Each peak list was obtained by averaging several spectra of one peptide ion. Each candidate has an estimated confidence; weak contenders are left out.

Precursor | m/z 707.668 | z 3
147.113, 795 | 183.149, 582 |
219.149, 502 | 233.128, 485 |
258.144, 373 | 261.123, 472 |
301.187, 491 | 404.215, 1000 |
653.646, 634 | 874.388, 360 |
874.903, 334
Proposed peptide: YPIEHYENRDVSVDGAEK
P(correct): 0.60
Matched peaks:
| m/z | ion |
|---|---|
| 147.113 | y1 |
| 233.128 | a2 |
| 258.144 | y2-H2O |
| 261.123 | b2 |
| 404.215 | y4 |
| 874.388 | y15++ |
| 874.903 | y15++ isotope |

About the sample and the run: Organism of origin: Escherichia coli. The fragmentation method was HCD.